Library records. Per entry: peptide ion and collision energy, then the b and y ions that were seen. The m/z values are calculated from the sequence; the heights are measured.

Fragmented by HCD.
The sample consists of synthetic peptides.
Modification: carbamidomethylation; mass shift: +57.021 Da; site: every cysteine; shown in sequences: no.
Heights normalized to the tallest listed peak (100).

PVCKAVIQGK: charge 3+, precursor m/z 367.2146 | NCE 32
147.11 [91] = y1
197.13 [37] = b2
204.13 [100] = y2
278.65 [19] = b5(2+)
328.18 [7] = b6(2+)
332.19 [69] = y3
357.16 [35] = b3
372.24 [8] = y7(2+)
445.28 [98] = y4
452.26 [40] = y8(2+)
485.25 [20] = b4
544.35 [43] = y5
556.29 [18] = b5
615.38 [57] = y6
655.36 [15] = b6
743.48 [28] = y7

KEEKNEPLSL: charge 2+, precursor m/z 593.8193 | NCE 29
132.10 [15] = y1
219.13 [85] = y2
258.14 [7] = b2
332.22 [4] = y3
379.69 [4] = b6(2+)
387.19 [12] = b3
428.21 [25] = b7(2+)
429.27 [44] = y4
484.76 [100] = b8(2+)
515.28 [13] = b4
528.27 [65] = b9(2+)
558.31 [5] = y5
629.33 [5] = b5
672.36 [2] = y6
758.37 [55] = b6
800.45 [9] = y7
855.42 [6] = b7
929.49 [26] = y8
968.50 [54] = b8
1055.54 [7] = b9
1058.54 [32] = y9

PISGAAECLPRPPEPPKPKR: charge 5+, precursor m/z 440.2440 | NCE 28
175.12 [12] = y1
211.14 [9] = b2
298.18 [4] = b3
313.21 [5] = y5(2+)
355.20 [20] = b4
361.74 [47] = y6(2+)
400.27 [8] = y3
426.23 [30] = b5
433.59 [100] = y11(3+)
471.29 [27] = y12(3+)
497.27 [18] = b6
523.31 [7] = y9(2+)
524.63 [28] = y13(3+)
567.65 [10] = y14(3+)
591.33 [5] = y15(3+)
625.41 [11] = y5
626.31 [9] = b7
649.89 [47] = y11(2+)
706.43 [8] = y12(2+)
722.47 [8] = y6
786.35 [4] = b8

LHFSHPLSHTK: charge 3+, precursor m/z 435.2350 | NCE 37
147.11 [32] = y1
248.16 [34] = y2
251.15 [100] = b2
311.66 [2] = b5(2+)
341.70 [23] = y6(2+)
360.18 [2] = b6(2+)
385.22 [20] = y3
398.22 [29] = b3
410.23 [6] = y7(2+)
472.25 [48] = y4
485.25 [7] = b4
527.28 [2] = y9(2+)
585.34 [38] = y5
622.31 [7] = b5
682.39 [67] = y6
719.36 [6] = b6
819.45 [2] = y7
906.48 [2] = y8
1053.55 [2] = y9

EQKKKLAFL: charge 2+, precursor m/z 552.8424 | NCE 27
132.10 [9] = y1
258.11 [22] = b2
279.17 [68] = y2
350.21 [6] = y3
413.76 [9] = b7(2+)
424.29 [19] = y7(2+)
487.30 [100] = b8(2+)
488.32 [29] = y8(2+)
591.39 [26] = y5
642.39 [5] = b5
719.48 [49] = y6
755.48 [12] = b6
826.51 [32] = b7
847.58 [52] = y7
973.58 [8] = b8

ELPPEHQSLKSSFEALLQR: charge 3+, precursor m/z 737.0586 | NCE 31
175.12 [25] = y1
243.13 [29] = b2
303.18 [4] = y2
416.26 [10] = y3
438.75 [4] = y7(2+)
529.35 [12] = y4
589.83 [13] = y10(2+)
600.38 [32] = y5
729.43 [26] = y6
753.92 [6] = y13(2+)
822.45 [13] = y14(2+)
876.49 [24] = y7
886.97 [7] = y15(2+)
897.46 [11] = b16(2+)
935.49 [63] = y16(2+)
963.53 [20] = y8
984.02 [100] = y17(2+)
1031.52 [7] = b9
1050.56 [47] = y9
1178.65 [6] = y10

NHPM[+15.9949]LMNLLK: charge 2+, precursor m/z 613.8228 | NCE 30
147.11 [30] = y1
252.11 [100] = b2
260.20 [18] = y2
370.66 [2] = b6(2+)
427.69 [5] = b7(2+)
484.23 [2] = b8(2+)
487.32 [1] = y4
488.27 [17] = y8(2+)
496.20 [1] = b4
556.80 [19] = y9(2+)
609.28 [5] = b5
731.45 [2] = y6
740.32 [5] = b6
854.36 [21] = b7
878.48 [2] = y7
967.45 [24] = b8
975.54 [79] = y8
1080.53 [10] = b9